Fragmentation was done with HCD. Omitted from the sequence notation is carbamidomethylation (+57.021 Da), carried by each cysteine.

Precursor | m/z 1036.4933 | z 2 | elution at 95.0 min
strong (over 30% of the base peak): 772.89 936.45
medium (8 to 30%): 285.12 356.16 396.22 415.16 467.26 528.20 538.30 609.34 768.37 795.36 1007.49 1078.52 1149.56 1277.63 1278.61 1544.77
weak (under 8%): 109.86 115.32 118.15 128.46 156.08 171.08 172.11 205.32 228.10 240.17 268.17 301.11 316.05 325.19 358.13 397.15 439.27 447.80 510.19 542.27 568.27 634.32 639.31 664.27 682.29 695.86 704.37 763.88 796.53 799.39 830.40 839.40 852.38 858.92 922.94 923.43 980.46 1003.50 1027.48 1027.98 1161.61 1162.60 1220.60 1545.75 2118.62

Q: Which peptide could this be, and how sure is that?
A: (+42.01)-AGGGAGDPGLGAAAAPAPETREH, probability 99%

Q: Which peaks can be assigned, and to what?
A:
772.89  y16^2
936.45  y8
1007.49  y9
768.37  y6
1277.63  y13
285.12  b4
1544.77  y16
1078.52  y10
1149.56  y11
356.16  b5
396.22  int(PGLGA)
467.26  int(PGLGAA)
528.20  b7
795.36  b10
852.38  b11
156.08  y1
1027.98  precursor-NH3^2
510.19  b7-H2O
542.27  y4
1220.60  y12
923.43  b12
639.31  y13^2
228.10  b3
763.88  y16-H2O^2
682.29  b9
325.19  int(PGLG)
922.94  y20^2
664.27  b9-H2O
858.92  y18^2
695.86  y14^2
1027.48  precursor-H2O^2
268.17  int(PGL)
839.40  y7
830.40  y17^2
301.11  int(GAGD)
171.08  b2

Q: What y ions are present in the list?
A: y1, y4, y6, y7, y8, y9, y10, y11, y12, y13, y14, y16, y17, y18 and y20.